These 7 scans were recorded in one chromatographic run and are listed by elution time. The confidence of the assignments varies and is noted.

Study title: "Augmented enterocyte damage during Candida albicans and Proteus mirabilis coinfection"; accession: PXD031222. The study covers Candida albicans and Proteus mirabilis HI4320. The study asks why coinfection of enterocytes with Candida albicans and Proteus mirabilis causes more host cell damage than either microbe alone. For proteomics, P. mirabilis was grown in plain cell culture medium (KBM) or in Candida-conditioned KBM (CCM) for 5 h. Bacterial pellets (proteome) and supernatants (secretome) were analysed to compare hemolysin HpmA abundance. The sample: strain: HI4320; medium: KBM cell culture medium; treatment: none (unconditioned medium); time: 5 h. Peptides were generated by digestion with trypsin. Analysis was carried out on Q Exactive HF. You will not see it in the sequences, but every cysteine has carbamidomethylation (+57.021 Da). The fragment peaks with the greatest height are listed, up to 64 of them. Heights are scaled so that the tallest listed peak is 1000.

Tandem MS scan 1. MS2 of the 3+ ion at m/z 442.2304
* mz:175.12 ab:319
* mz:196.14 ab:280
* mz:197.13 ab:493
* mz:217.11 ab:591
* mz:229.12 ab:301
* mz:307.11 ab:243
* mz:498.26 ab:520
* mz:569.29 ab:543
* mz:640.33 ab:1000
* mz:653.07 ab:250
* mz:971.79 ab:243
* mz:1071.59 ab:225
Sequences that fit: {"GSQLDALAAHWR": "probable, 90%"}
Molecular formula: C58H89N19O17; Order taken from the database: G1-L7, H10-W11
Matched peaks:
* mz:175.12 ab:319 = y1
* mz:196.14 ab:280 = n/a
* mz:197.13 ab:493 = n/a
* mz:217.11 ab:591 = n/a
* mz:229.12 ab:301 = int(LD)
* mz:307.11 ab:243 = n/a
* mz:498.26 ab:520 = y3
* mz:569.29 ab:543 = y4
* mz:640.33 ab:1000 = y5
* mz:653.07 ab:250 = n/a
* mz:971.79 ab:243 = n/a
* mz:1071.59 ab:225 = n/a

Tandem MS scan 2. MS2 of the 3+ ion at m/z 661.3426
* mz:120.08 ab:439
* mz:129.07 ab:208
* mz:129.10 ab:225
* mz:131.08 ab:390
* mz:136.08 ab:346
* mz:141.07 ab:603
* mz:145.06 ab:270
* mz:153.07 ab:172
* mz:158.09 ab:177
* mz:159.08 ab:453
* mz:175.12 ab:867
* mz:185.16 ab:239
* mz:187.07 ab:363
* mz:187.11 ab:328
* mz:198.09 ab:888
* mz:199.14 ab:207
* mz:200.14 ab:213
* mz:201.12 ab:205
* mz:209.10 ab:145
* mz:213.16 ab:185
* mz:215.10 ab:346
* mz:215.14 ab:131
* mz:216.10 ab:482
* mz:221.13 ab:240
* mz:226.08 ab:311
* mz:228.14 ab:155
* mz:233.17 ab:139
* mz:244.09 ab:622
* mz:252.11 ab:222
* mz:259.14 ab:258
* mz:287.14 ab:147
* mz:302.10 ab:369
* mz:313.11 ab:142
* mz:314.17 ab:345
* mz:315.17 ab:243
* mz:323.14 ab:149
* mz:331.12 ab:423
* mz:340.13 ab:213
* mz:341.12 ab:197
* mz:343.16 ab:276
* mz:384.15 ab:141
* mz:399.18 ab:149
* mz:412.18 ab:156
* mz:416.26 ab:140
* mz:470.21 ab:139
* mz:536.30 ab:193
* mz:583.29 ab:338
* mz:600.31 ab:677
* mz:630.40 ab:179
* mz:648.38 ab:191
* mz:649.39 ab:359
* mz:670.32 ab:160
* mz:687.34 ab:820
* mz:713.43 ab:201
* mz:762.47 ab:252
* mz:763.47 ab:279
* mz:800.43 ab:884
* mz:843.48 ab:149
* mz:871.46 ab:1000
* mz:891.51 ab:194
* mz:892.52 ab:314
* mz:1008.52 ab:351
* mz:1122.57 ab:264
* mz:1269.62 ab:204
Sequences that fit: {"ASGADVVLFNHALSPAQER": "secure, 99%"}
Molecular formula: C86H136N26O28; Order taken from the database: A1-S2, D5-V7, S14-E18
Matched peaks:
* mz:120.08 ab:439 = imm. F
* mz:129.07 ab:208 = int(GA)
* mz:129.10 ab:225 = n/a
* mz:131.08 ab:390 = a2
* mz:136.08 ab:346 = n/a
* mz:141.07 ab:603 = b2-H2O
* mz:145.06 ab:270 = int(SG)
* mz:153.07 ab:172 = n/a
* mz:158.09 ab:177 = y1-NH3
* mz:159.08 ab:453 = b2
* mz:175.12 ab:867 = y1
* mz:185.16 ab:239 = int(VL-CO)
* mz:187.07 ab:363 = int(AD)
* mz:187.11 ab:328 = int(DV-CO)
* mz:198.09 ab:888 = b3-H2O
* mz:199.14 ab:207 = int(VV)
* mz:200.14 ab:213 = n/a
* mz:201.12 ab:205 = int(LS)
* mz:209.10 ab:145 = int(HA)
* mz:213.16 ab:185 = int(VL)
* mz:215.10 ab:346 = int(DV)
* mz:215.14 ab:131 = n/a
* mz:216.10 ab:482 = b3
* mz:221.13 ab:240 = n/a
* mz:226.08 ab:311 = n/a
* mz:228.14 ab:155 = n/a
* mz:233.17 ab:139 = n/a
* mz:244.09 ab:622 = int(GAD)
* mz:252.11 ab:222 = int(NH)
* mz:259.14 ab:258 = a4
* mz:287.14 ab:147 = b4
* mz:302.10 ab:369 = n/a
* mz:313.11 ab:142 = n/a
* mz:314.17 ab:345 = int(DVV)
* mz:315.17 ab:243 = n/a
* mz:323.14 ab:149 = int(NHA)
* mz:331.12 ab:423 = int(SGAD)
* mz:340.13 ab:213 = n/a
* mz:341.12 ab:197 = n/a
* mz:343.16 ab:276 = int(GADV)
* mz:384.15 ab:141 = b5-H2O
* mz:399.18 ab:149 = int(FNH)
* mz:412.18 ab:156 = n/a
* mz:416.26 ab:140 = n/a
* mz:470.21 ab:139 = int(FNHA)
* mz:536.30 ab:193 = n/a
* mz:583.29 ab:338 = y5-NH3
* mz:600.31 ab:677 = b7
* mz:630.40 ab:179 = n/a
* mz:648.38 ab:191 = n/a
* mz:649.39 ab:359 = n/a
* mz:670.32 ab:160 = y6-NH3
* mz:687.34 ab:820 = y6
* mz:713.43 ab:201 = n/a
* mz:762.47 ab:252 = n/a
* mz:763.47 ab:279 = n/a
* mz:800.43 ab:884 = y7
* mz:843.48 ab:149 = n/a
* mz:871.46 ab:1000 = y8
* mz:891.51 ab:194 = n/a
* mz:892.52 ab:314 = n/a
* mz:1008.52 ab:351 = y9
* mz:1122.57 ab:264 = y10
* mz:1269.62 ab:204 = y11

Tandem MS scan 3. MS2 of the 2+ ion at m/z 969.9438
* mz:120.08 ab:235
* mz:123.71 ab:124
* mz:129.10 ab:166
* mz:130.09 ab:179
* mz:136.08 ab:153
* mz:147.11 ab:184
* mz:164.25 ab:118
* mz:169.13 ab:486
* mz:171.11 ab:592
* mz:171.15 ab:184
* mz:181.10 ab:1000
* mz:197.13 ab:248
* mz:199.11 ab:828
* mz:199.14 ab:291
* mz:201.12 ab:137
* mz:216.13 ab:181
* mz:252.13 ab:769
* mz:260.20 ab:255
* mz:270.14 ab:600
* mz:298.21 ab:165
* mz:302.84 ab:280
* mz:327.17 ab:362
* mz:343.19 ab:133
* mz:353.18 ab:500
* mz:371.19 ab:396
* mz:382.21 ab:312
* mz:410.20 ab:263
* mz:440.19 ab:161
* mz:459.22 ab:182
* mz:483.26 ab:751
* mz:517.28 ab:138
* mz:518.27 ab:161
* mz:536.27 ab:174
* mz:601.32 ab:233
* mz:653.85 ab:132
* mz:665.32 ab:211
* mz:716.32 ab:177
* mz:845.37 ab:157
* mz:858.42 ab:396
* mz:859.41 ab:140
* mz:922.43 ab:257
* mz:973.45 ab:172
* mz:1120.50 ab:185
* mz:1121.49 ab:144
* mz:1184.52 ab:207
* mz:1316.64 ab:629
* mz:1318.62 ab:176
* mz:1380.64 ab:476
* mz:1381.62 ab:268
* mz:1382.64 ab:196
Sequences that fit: {"GMPTATPVFDGAEEM(ox)EIK": "probable, 90%"}
Molecular formula: C83H131N19O30S2; Order taken from the database: G1-T6, P7-V8, F9-E13, M15-E16
Matched peaks:
* mz:120.08 ab:235 = imm. F
* mz:123.71 ab:124 = n/a
* mz:129.10 ab:166 = y1-H2O
* mz:130.09 ab:179 = y1-NH3
* mz:136.08 ab:153 = n/a
* mz:147.11 ab:184 = y1
* mz:164.25 ab:118 = n/a
* mz:169.13 ab:486 = n/a
* mz:171.11 ab:592 = n/a
* mz:171.15 ab:184 = n/a
* mz:181.10 ab:1000 = n/a
* mz:197.13 ab:248 = n/a
* mz:199.11 ab:828 = n/a
* mz:199.14 ab:291 = n/a
* mz:201.12 ab:137 = n/a
* mz:216.13 ab:181 = n/a
* mz:252.13 ab:769 = n/a
* mz:260.20 ab:255 = y2
* mz:270.14 ab:600 = n/a
* mz:298.21 ab:165 = n/a
* mz:302.84 ab:280 = n/a
* mz:327.17 ab:362 = n/a
* mz:343.19 ab:133 = n/a
* mz:353.18 ab:500 = n/a
* mz:371.19 ab:396 = n/a
* mz:382.21 ab:312 = n/a
* mz:410.20 ab:263 = n/a
* mz:440.19 ab:161 = n/a
* mz:459.22 ab:182 = n/a
* mz:483.26 ab:751 = n/a
* mz:517.28 ab:138 = n/a
* mz:518.27 ab:161 = n/a
* mz:536.27 ab:174 = y4
* mz:601.32 ab:233 = y5-CH4SO
* mz:653.85 ab:132 = n/a
* mz:665.32 ab:211 = y5
* mz:716.32 ab:177 = n/a
* mz:845.37 ab:157 = n/a
* mz:858.42 ab:396 = y8-CH4SO
* mz:859.41 ab:140 = n/a
* mz:922.43 ab:257 = n/a
* mz:973.45 ab:172 = y9-CH4SO
* mz:1120.50 ab:185 = n/a
* mz:1121.49 ab:144 = n/a
* mz:1184.52 ab:207 = y10
* mz:1316.64 ab:629 = y12-CH4SO
* mz:1318.62 ab:176 = n/a
* mz:1380.64 ab:476 = y12
* mz:1381.62 ab:268 = n/a
* mz:1382.64 ab:196 = n/a

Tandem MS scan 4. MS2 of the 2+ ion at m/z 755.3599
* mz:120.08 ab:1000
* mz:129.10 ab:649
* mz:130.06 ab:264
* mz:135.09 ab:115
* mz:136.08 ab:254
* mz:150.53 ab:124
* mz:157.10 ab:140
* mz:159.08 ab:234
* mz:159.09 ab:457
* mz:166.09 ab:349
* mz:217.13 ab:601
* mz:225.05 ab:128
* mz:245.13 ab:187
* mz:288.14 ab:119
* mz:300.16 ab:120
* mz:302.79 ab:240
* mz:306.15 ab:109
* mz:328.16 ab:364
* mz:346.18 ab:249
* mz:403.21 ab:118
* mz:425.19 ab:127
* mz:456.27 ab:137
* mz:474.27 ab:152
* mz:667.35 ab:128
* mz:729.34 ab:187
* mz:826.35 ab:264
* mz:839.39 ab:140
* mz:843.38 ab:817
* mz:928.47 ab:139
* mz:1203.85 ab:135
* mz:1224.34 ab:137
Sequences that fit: {"KNDQGWNPFTGVF": "probable, 90%"}
Molecular formula: C70H96N18O20; Order taken from the database: K1-W6, P8-V12
Matched peaks:
* mz:120.08 ab:1000 = imm. F
* mz:129.10 ab:649 = n/a
* mz:130.06 ab:264 = n/a
* mz:135.09 ab:115 = n/a
* mz:136.08 ab:254 = n/a
* mz:150.53 ab:124 = n/a
* mz:157.10 ab:140 = n/a
* mz:159.08 ab:234 = n/a
* mz:159.09 ab:457 = imm. W
* mz:166.09 ab:349 = y1
* mz:217.13 ab:601 = n/a
* mz:225.05 ab:128 = n/a
* mz:245.13 ab:187 = n/a
* mz:288.14 ab:119 = int(FTG-H2O)
* mz:300.16 ab:120 = n/a
* mz:302.79 ab:240 = n/a
* mz:306.15 ab:109 = int(FTG)
* mz:328.16 ab:364 = int(PFT-H2O)
* mz:346.18 ab:249 = int(PFT)
* mz:403.21 ab:118 = n/a
* mz:425.19 ab:127 = n/a
* mz:456.27 ab:137 = n/a
* mz:474.27 ab:152 = n/a
* mz:667.35 ab:128 = y6
* mz:729.34 ab:187 = b6
* mz:826.35 ab:264 = b7-NH3
* mz:839.39 ab:140 = n/a
* mz:843.38 ab:817 = b7
* mz:928.47 ab:139 = n/a
* mz:1203.85 ab:135 = n/a
* mz:1224.34 ab:137 = n/a

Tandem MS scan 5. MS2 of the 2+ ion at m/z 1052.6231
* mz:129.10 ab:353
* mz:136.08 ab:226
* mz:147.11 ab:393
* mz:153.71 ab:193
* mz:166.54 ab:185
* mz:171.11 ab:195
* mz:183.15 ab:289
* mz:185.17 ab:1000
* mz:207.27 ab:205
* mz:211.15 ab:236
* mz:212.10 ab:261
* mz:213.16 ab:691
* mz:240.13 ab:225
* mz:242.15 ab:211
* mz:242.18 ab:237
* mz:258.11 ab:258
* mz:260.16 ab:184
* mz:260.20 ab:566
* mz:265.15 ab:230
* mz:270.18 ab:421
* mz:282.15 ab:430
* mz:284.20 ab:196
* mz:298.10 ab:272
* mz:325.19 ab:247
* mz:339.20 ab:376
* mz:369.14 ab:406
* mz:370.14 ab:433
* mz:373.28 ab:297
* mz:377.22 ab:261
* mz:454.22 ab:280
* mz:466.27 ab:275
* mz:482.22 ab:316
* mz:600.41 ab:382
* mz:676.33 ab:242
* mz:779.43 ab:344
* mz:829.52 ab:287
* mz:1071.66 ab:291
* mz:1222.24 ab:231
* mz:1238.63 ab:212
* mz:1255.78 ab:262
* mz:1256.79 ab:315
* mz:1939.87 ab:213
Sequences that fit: {"LVGNPPSLAALEITQGGLILK": "probable, 90%"}
Molecular formula: C96H166N24O28; Order taken from the database: L1-V2, N4-A9, A10-L11, E12-I13, T14-Q15, G16-L18
Matched peaks:
* mz:129.10 ab:353 = y1-H2O
* mz:136.08 ab:226 = n/a
* mz:147.11 ab:393 = y1
* mz:153.71 ab:193 = n/a
* mz:166.54 ab:185 = n/a
* mz:171.11 ab:195 = n/a
* mz:183.15 ab:289 = n/a
* mz:185.17 ab:1000 = a2
* mz:207.27 ab:205 = n/a
* mz:211.15 ab:236 = n/a
* mz:212.10 ab:261 = n/a
* mz:213.16 ab:691 = b2
* mz:240.13 ab:225 = n/a
* mz:242.15 ab:211 = n/a
* mz:242.18 ab:237 = a3
* mz:258.11 ab:258 = n/a
* mz:260.16 ab:184 = n/a
* mz:260.20 ab:566 = y2
* mz:265.15 ab:230 = n/a
* mz:270.18 ab:421 = b3
* mz:282.15 ab:430 = int(PPS)
* mz:284.20 ab:196 = int(GLI)
* mz:298.10 ab:272 = n/a
* mz:325.19 ab:247 = n/a
* mz:339.20 ab:376 = n/a
* mz:369.14 ab:406 = n/a
* mz:370.14 ab:433 = n/a
* mz:373.28 ab:297 = y3
* mz:377.22 ab:261 = n/a
* mz:454.22 ab:280 = n/a
* mz:466.27 ab:275 = int(PPSLA)
* mz:482.22 ab:316 = n/a
* mz:600.41 ab:382 = y6
* mz:676.33 ab:242 = n/a
* mz:779.43 ab:344 = n/a
* mz:829.52 ab:287 = y8
* mz:1071.66 ab:291 = y10
* mz:1222.24 ab:231 = n/a
* mz:1238.63 ab:212 = n/a
* mz:1255.78 ab:262 = y12
* mz:1256.79 ab:315 = n/a
* mz:1939.87 ab:213 = n/a

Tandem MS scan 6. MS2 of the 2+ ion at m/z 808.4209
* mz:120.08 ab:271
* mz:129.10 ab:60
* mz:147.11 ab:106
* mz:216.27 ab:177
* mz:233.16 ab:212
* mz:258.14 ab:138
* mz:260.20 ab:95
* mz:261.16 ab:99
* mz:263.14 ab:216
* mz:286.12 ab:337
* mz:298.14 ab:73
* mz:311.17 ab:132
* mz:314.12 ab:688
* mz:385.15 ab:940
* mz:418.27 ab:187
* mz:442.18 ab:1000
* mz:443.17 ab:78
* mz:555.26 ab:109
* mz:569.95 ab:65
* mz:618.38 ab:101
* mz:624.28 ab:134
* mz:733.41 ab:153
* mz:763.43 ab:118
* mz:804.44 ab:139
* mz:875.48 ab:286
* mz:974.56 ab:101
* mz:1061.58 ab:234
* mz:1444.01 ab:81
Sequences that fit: unidentified

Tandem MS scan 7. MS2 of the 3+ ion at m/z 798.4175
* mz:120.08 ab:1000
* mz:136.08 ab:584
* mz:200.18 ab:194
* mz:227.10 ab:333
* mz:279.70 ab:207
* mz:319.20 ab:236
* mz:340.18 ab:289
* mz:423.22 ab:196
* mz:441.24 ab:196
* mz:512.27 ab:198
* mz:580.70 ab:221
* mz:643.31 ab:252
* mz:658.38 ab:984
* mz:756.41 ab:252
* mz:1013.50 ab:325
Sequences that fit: {"LTYHQLQEFIGEYIPELTAK": "probable, 90%"}
Molecular formula: C112H169N25O33; Order taken from the database: L1-Q5, Q7-E8, F9-I14, P15-L17, T18-K20
Matched peaks:
* mz:120.08 ab:1000 = imm. F
* mz:136.08 ab:584 = imm. Y
* mz:200.18 ab:194 = n/a
* mz:227.10 ab:333 = int(PE)
* mz:279.70 ab:207 = n/a
* mz:319.20 ab:236 = y3
* mz:340.18 ab:289 = int(IPE)
* mz:423.22 ab:196 = n/a
* mz:441.24 ab:196 = int(PELT)
* mz:512.27 ab:198 = int(PELTA)
* mz:580.70 ab:221 = n/a
* mz:643.31 ab:252 = b5
* mz:658.38 ab:984 = y6
* mz:756.41 ab:252 = b6
* mz:1013.50 ab:325 = b8